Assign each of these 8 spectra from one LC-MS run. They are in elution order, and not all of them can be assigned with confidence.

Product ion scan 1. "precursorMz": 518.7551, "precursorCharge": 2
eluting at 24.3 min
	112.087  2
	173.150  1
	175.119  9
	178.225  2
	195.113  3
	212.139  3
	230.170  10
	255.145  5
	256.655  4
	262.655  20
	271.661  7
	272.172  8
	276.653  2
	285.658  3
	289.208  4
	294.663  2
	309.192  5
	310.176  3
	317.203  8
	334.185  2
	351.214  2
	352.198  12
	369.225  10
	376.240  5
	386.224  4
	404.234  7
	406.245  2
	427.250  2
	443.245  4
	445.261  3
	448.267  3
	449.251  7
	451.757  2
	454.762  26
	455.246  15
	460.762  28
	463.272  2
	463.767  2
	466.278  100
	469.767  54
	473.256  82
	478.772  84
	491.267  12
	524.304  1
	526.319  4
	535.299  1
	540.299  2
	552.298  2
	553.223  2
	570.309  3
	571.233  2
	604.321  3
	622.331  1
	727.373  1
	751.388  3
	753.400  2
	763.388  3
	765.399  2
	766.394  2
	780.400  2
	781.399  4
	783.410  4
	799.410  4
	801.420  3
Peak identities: y1+ +R = 175.119, y2+ +P = 272.172, y3+ +P = 369.225, y4+ +P = 466.278, b1+ +[TMT6plex]-S = 317.203, b2+ +S = 404.234, b3+ +S[Phospho] = 571.233, y2-NH3+ = 255.145, y3-H2O+ = 351.214, y3-NH3+ = 352.198, y4-H2O+ = 448.267, y4-NH3+ = 449.251, y5-H3PO4+ = 535.299, y6-H3PO4+ = 622.331, b2-H2O+ = 386.224, b3-H3PO4+ = 473.256, b3-H2O+ = 553.223, b4-H3PO4+ = 570.309, a1+ = 289.208, a2+ = 376.240, precursor-H3PO4++ = 469.767, int PP = 195.113, immonium R-NH3 = 112.087, cleaved tag = 230.170
Call: [TMT6plex]-SSS[Phospho]PPPR
Chance of being right: 99%
Also possible: none in contention

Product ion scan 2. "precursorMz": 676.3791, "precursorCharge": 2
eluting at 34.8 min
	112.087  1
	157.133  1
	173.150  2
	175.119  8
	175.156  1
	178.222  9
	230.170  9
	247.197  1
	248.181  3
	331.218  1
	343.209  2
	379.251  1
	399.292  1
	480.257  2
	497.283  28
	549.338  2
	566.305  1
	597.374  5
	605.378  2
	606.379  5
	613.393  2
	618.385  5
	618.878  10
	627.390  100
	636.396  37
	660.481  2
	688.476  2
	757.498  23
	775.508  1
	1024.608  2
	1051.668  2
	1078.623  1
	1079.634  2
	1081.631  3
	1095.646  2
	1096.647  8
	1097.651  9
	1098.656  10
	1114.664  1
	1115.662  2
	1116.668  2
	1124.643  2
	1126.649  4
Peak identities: y1+ +R = 175.119, y3+ +PA = 343.209, y5+ +PG = 497.283, b1+ +[TMT6plex]-T = 331.218, b2+ +K[TMT6plex] = 688.476, y5-NH3+ = 480.257, y6-H3PO4+ = 566.305, b3-H3PO4+ = 757.498, a2+ = 660.481, precursor-H3PO4++ = 627.390, immonium R-NH3 = 112.087, cleaved tag = 230.170
Call: [TMT6plex]-TK[TMT6plex]S[Phospho]PGPAR
Chance of being right: 99%
Also possible: none in contention

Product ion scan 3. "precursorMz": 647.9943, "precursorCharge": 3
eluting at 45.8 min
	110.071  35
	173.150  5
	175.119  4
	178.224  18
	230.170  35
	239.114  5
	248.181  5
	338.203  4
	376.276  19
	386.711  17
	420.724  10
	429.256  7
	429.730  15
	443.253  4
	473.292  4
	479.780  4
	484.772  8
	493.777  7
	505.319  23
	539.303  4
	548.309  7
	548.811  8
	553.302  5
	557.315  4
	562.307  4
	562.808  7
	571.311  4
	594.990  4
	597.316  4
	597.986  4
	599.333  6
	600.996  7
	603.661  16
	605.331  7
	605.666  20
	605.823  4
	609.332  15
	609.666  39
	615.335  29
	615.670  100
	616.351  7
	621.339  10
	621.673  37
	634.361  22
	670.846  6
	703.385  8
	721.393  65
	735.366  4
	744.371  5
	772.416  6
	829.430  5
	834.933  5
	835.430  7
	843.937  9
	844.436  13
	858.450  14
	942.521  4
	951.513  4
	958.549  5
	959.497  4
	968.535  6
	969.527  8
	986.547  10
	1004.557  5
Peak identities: y1+ +K[TMT6plex] = 376.276, y2+ +E = 505.319, y3+ +E = 634.361, y4+ +S = 721.393, y5+ +H = 858.450, y5++ = 429.730, y6+ +T = 959.497, y3-H2O+ = 616.351, y4-H2O+ = 703.385, y5-H2O++ = 420.724, y8-H3PO4++ = 571.311, b3-NH3+ = 599.333, b5-H3PO4+ = 772.416, b5-H3PO4++ = 386.711, b6-H3PO4++ = 443.253, b7-H3PO4+ = 986.547, b7-H3PO4++ = 493.777, b8-H3PO4++ = 562.307, b9-H3PO4++ = 605.823, precursor-H3PO4+++ = 615.335, immonium H = 110.071, cleaved tag = 230.170
Call: [TMT6plex]-ERTSS[Phospho]LTHSEEK[TMT6plex]
Chance of being right: 80%
Also possible: [TMT6plex]-ERTS[Phospho]SLTHSEEK[TMT6plex], 10%; [TMT6plex]-ERT[Phospho]SSLTHSEEK[TMT6plex], 10%
Too few site-determining ions to place the modification firmly.

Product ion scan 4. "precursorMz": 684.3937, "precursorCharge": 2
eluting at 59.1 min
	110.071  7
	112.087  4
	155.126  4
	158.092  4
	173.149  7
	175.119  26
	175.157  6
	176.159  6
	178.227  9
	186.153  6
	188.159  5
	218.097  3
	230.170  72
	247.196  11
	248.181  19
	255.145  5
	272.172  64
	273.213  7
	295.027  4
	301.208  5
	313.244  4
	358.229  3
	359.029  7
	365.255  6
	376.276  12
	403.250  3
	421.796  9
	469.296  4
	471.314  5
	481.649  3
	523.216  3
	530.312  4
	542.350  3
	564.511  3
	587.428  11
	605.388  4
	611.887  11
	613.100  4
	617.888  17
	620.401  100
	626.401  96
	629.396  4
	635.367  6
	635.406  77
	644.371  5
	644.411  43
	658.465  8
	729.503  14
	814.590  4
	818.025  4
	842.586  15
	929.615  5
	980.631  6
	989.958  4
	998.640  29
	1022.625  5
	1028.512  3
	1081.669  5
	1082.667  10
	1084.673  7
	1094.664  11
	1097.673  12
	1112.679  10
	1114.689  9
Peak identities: y1+ +R = 175.119, y2+ +P = 272.172, b1+ +[TMT6plex]-K[TMT6plex] = 587.428, b2+ +A = 658.465, b3+ +A = 729.503, b4+ +L = 842.586, b4++ = 421.796, b5+ +S = 929.615, y1-NH3+ = 158.092, y2-NH3+ = 255.145, b6-H3PO4+ = 998.640, a4+ = 814.590, precursor-H3PO4++ = 635.406, immonium R-NH3 = 112.087, cleaved tag = 230.170
Call: [TMT6plex]-K[TMT6plex]AALSS[Phospho]PR
Chance of being right: 99%
Also possible: none in contention

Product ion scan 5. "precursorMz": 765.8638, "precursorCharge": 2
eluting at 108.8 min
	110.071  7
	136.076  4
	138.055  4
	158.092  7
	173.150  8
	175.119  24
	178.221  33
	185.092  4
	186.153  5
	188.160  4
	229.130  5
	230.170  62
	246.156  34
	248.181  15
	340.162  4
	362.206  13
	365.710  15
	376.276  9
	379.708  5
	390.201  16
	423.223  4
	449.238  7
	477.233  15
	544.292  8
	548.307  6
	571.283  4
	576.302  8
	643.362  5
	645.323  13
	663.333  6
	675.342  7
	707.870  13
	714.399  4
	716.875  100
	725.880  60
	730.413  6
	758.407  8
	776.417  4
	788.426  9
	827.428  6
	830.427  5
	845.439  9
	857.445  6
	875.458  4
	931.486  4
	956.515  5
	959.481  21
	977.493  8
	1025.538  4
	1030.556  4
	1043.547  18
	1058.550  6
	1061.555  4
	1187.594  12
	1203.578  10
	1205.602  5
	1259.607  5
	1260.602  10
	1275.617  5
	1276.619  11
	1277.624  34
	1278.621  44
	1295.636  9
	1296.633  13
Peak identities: y1+ +R = 175.119, y2+ +A = 246.156, y6+ = 675.342, y7+ +L = 788.426, b1+ +[TMT6plex]-C[Carbamidomethyl] = 390.201, b2+ +S = 477.233, b3+ +V = 576.302, y1-NH3+ = 158.092, y2-NH3+ = 229.130, y5-NH3+ = 571.283, y8-H3PO4+ = 857.445, y9-H3PO4+ = 956.515, y10-H3PO4+ = 1043.547, b4-H3PO4+ = 645.323, b5-H3PO4+ = 758.407, b6-H3PO4+ = 845.439, b7-H3PO4+ = 959.481, b8-H3PO4+ = 1058.550, b9-H3PO4+ = 1187.594, a1+ = 362.206, a2+ = 449.238, a3+ = 548.307, precursor-H3PO4++ = 716.875, cleaved tag = 230.170
Call: [TMT6plex]-C[Carbamidomethyl]SVS[Phospho]LSNVEAR
Chance of being right: 90%
Also possible: [TMT6plex]-C[Carbamidomethyl]SVSLS[Phospho]NVEAR, 5%
Too few site-determining ions to place the modification firmly.

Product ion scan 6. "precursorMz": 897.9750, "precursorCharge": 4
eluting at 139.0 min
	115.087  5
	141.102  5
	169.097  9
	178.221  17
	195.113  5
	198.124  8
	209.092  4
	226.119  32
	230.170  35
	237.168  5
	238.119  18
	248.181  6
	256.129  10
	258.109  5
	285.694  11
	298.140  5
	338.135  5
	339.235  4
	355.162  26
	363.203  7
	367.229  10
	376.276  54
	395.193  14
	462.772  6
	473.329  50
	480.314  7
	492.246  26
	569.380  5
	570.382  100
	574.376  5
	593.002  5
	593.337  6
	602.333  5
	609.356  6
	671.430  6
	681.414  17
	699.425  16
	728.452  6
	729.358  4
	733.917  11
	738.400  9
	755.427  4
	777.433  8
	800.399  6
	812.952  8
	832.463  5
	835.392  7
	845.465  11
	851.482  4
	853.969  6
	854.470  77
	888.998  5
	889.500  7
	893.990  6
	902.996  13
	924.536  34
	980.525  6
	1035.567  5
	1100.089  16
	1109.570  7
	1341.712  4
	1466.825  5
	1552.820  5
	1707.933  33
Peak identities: y1+ +K[TMT6plex] = 376.276, y2+ +P = 473.329, y2++ = 237.168, y3+ +P = 570.382, y3++ = 285.694, y4+ +E = 699.425, y6+ +PQ = 924.536, y6++ = 462.772, b1+ +[TMT6plex]-H = 367.229, b2+ +L = 480.314, b3+ +E = 609.356, b4+ +E = 738.400, b5+ +L = 851.482, b6+ +E = 980.525, b7+ +E = 1109.570, b8+ +K[TMT6plex] = 1466.825, b8++ = 733.917, b9++ +S = 777.433, b10++ +A = 812.952, y4-H2O+ = 681.414, b11-H3PO4+ = 1707.933, b11-H3PO4++ = 854.470, b12-H3PO4++ = 902.996, b15-H3PO4++ = 1035.567, b16-H3PO4++ = 1100.089, a1+ = 339.235, int PA-CO = 141.102, int PA = 169.097, int PP = 195.113, int PQ-CO = 198.124, int PQ = 226.119, int PAS-H2O = 238.119, int PAS = 256.129, int QE = 258.109, int PAE = 298.140, int PQE = 355.162, int PPPA = 363.203, int PPAE = 395.193, int PPPAE = 492.246, cleaved tag = 230.170
Call: [TMT6plex]-HLEELEEK[TMT6plex]SAT[Phospho]PPPAEPASLPQEPPK[TMT6plex]
Chance of being right: 99%
Also possible: none in contention

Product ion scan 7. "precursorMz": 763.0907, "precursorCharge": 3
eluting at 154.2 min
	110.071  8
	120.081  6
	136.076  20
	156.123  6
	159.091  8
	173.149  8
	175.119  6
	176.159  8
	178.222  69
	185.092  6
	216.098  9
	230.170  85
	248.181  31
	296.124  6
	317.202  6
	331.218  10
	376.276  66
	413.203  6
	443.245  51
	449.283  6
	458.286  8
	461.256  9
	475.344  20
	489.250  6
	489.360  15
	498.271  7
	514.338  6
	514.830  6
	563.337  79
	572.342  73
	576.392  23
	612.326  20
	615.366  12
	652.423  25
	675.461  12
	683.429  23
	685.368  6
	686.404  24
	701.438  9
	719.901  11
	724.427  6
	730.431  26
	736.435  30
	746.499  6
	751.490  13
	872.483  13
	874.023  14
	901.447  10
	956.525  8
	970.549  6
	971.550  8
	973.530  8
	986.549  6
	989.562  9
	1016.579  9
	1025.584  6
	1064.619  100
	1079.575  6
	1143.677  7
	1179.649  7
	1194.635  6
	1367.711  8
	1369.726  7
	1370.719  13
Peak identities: y1+ +K[TMT6plex] = 376.276, y2+ +L = 489.360, y3+ +Y = 652.423, y4+ +V = 751.490, y7+ +PSE = 1064.619, y8+ +D = 1179.649, y11++ +PK[TMT6plex]L = 874.023, b1+ +[TMT6plex]-S = 317.202, b5++ = 498.271, b7++ +LD = 612.326, b3-H3PO4+ = 443.245, b5-H3PO4++ = 449.283, b7-H3PO4++ = 563.337, b10-H3PO4++ = 719.901, precursor-H3PO4+++ = 730.431, int PS = 185.092, int LDPS = 413.203, int PK[TMT6plex]LD = 683.429, immonium Y = 136.076, cleaved tag = 230.170
Call: [TMT6plex]-SGS[Phospho]PK[TMT6plex]LDPSEVYLK[TMT6plex]
Chance of being right: 98%
Also possible: none in contention

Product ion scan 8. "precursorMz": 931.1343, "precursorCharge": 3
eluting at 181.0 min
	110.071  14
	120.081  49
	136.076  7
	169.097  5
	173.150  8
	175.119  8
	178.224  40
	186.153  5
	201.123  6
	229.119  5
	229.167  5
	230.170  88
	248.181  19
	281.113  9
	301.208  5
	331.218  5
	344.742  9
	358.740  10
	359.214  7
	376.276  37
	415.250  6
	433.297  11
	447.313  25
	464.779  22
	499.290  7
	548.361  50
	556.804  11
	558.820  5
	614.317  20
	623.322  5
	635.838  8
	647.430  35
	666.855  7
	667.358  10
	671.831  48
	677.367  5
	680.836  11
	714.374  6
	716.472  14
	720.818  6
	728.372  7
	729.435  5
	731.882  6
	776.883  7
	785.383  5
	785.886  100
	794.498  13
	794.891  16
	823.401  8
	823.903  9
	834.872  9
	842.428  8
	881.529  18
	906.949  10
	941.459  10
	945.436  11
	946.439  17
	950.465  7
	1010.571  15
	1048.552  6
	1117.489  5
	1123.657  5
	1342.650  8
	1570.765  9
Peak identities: y1+ +K[TMT6plex] = 376.276, y2+ +A = 447.313, y3+ +T = 548.361, y4+ +V = 647.430, y5+ +F = 794.498, y6+ +S = 881.529, y7+ +E = 1010.571, y8+ +I = 1123.657, b1+ +[TMT6plex]-E = 359.214, b2+ +K[TMT6plex] = 716.472, b2++ = 358.740, b4++ +PD = 464.779, b8++ = 720.818, b10++ +LD = 834.872, b5-H3PO4++ = 499.290, b6-H3PO4++ = 556.804, b7-H3PO4++ = 614.317, b8-H3PO4+ = 1342.650, b8-H3PO4++ = 671.831, b9-H3PO4++ = 728.372, b10-H3PO4+ = 1570.765, b10-H3PO4++ = 785.886, b11-H3PO4++ = 842.428, b12-H3PO4++ = 906.949, b13-H3PO4++ = 950.465, a1+ = 331.218, int VT = 201.123, int DL = 229.119, immonium F = 120.081, cleaved tag = 230.170
Call: [TMT6plex]-EK[TMT6plex]PDS[Phospho]DDDLDIESFVTAK[TMT6plex]
Chance of being right: 99%
Also possible: none in contention

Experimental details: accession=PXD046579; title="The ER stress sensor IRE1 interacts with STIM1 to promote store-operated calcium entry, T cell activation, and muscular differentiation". Derived from Mus musculus. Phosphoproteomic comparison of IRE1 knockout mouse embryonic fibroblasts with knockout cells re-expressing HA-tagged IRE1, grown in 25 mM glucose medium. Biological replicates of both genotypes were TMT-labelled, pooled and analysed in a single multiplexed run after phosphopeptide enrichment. Recorded for this sample: strain: mouse embryonic fibroblasts; material: cells; medium: 25 mM glucose medium; extract: Fe-NTA phosphopeptide enrichment; mixed genotypes: IRE1 knockout and IRE1 knockout with IRE1-HA re-expression. Digestion: trypsin. The measurements used Orbitrap Fusion Lumos as the mass spectrometer and HCD for fragmentation.